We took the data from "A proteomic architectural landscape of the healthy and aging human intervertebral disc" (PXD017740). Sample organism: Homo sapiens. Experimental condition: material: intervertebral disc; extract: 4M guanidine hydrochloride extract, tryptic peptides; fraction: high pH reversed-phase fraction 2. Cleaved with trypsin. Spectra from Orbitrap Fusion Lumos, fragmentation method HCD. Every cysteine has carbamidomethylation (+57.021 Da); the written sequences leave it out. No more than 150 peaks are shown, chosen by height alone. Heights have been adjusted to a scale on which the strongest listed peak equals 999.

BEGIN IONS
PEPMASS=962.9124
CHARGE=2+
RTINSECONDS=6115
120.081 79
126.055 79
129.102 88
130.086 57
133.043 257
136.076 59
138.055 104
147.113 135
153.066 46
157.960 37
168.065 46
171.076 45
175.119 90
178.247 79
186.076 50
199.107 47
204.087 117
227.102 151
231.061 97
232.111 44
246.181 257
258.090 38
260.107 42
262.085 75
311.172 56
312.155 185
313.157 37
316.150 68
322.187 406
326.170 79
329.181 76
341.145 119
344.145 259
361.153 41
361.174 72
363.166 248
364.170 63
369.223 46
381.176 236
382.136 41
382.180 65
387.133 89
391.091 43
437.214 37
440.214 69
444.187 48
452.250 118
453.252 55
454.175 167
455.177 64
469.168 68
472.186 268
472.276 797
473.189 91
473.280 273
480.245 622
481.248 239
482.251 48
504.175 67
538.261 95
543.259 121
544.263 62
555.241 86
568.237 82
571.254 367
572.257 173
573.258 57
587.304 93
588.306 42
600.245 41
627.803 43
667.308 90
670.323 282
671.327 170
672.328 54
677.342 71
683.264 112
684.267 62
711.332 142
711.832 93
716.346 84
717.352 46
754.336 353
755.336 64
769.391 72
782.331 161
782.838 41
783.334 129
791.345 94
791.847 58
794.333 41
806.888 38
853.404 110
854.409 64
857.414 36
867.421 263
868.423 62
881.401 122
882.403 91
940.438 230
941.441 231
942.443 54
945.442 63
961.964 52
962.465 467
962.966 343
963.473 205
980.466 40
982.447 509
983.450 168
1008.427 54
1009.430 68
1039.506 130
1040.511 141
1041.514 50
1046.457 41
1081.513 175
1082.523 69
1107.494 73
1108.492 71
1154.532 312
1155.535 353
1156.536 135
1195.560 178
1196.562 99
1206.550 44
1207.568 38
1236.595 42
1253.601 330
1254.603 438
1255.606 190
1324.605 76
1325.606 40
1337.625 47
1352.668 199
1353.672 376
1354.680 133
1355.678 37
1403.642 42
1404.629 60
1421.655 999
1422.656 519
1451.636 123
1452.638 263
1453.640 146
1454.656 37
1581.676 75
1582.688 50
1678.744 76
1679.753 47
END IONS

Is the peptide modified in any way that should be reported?
No, there is none to report.

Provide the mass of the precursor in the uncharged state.
It is 1923.810 Da, since (m/z − 1.00728) × 2 gives that value.

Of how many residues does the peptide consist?
Length: 16 residues.

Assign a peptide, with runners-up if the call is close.
DDICPENVDISETDFR (confident, 99%)

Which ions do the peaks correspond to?
immonium F 120.081; immonium C(cam) 133.043; y1+ 175.119; b2+ 231.061; a3+ 316.150; y2+ 322.187; PEN internal 341.145; b3+ 344.145; CPE internal 387.133; y3+ 437.214; PENV internal 440.214; b4+ 504.175; y4+ 538.261; PENVD internal 555.241; y5+ 667.308; y12++ 711.332; y12++ iso1 711.832; y6+ 754.336; y6+ iso1 755.336; y13++ 791.345; y13++ iso1 791.847; y7+ 867.421; y7+ iso1 868.423; y8+ 982.447; y8+ iso1 983.450; y9+ 1081.513; y9+ iso1 1082.523; y10+ 1195.560; y10+ iso1 1196.562; y11+ 1324.605; y11+ iso1 1325.606; y12-H2O+ 1403.642; y12-NH3+ 1404.629; y12+ 1421.655; y12+ iso1 1422.656; y13+ 1581.676; y13+ iso1 1582.688

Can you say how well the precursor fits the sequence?
That is an error of -2.8 ppm, since the calculated m/z is 962.9151.

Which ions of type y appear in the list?
y1, y2, y3, y4, y5, y6, y7, y8, y9, y10, y11, y12 and y13.

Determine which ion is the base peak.
The signal at m/z 1421.655 corresponds to y12+, namely the last 12 residues (PENVDISETDFR), charge 1+.